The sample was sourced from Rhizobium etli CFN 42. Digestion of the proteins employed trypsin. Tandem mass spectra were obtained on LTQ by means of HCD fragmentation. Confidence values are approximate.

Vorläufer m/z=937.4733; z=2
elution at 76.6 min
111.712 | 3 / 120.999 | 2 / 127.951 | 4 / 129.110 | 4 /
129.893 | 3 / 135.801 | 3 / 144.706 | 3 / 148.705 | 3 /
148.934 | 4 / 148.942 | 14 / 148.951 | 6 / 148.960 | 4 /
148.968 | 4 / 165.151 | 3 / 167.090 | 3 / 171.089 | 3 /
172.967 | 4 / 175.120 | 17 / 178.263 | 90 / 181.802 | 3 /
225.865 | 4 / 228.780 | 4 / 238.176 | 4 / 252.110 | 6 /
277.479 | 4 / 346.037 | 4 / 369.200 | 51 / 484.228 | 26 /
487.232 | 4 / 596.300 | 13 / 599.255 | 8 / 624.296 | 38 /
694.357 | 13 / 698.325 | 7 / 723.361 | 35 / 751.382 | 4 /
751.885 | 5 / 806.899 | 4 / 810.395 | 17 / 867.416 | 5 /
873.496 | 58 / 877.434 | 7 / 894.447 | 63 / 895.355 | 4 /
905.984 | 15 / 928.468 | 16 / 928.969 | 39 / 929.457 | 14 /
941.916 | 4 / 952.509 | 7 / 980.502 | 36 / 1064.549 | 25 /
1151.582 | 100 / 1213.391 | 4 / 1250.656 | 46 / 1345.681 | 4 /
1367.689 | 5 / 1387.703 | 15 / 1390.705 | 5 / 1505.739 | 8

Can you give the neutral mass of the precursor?
Result 1872.932 Da; calc: (m/z − 1.00728) × 2.

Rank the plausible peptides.
#1 MLQNHVSGLPVVDDHGR (99%)

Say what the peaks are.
{"y1": 175.120, "y3": 369.200, "y4": 484.228, "y5": 599.255, "y6": 698.325, "y8": 894.447, "y10": 1064.549, "y11": 1151.582, "y12": 1250.656, "y13": 1387.703, "y13(2+)": 694.357, "y14(2+)": 751.382, "b4": 487.232, "b5": 624.296, "b6": 723.361, "b7": 810.395, "b8": 867.416, "b9": 980.502, "b13": 1390.705, "b14": 1505.739, "y15-17(2+)": 806.899, "a5": 596.300, "a9": 952.509, "prec-18(2+)": 928.468, "prec-17(2+)": 928.969, "internal NH": 252.110, "y14(2+)+i": 751.885}

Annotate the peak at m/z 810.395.
That's b7 at m/z 810.395, in other words the first 7 residues (MLQNHVS), charge 1+.